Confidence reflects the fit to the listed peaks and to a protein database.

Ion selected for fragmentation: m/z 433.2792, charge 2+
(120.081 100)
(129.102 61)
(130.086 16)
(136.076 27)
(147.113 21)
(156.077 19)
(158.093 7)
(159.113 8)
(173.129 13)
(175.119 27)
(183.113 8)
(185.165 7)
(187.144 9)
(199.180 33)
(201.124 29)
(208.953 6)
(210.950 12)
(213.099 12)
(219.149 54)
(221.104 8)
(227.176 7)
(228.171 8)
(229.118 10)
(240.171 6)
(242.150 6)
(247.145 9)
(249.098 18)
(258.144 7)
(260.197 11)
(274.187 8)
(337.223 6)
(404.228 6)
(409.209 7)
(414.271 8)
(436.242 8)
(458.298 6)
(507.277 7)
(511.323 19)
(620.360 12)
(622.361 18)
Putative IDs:
#1 IIQPGPIK	confident, 99%
Formula: C41H72N10O10
Error: +0.6 ppm
Backbone bonds with an ion: 5 of 7
Protein: 2,4-dienoyl-CoA reductase [(3E)-enoyl-CoA-producing], mitochondrial (Decr1, Q9CQ62)
Organism: Mus musculus
Neutral mass: 864.544 Da
Cleavage: one end was not made by the enzyme
Order not fixed by the main ion series: G5-P6
Assigned peaks:
mz,ion
147.113,y1
260.197,y2
414.271,y4
511.323,y5
227.176,b2
129.102,y1-H2O
130.086,y1-NH3
622.361,y6-NH3
337.223,b3-H2O
199.180,a2

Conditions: Sample source (organism): Mus musculus. The sample: material: kidney mitochondrial membranes; genotype: Ndufs4 knockout (-/-); health: Leigh syndrome model; time: age 4-5 weeks. Enzyme used for proteolysis: trypsin. The fragmentation method was HCD, and the measurements were made on Q Exactive HF.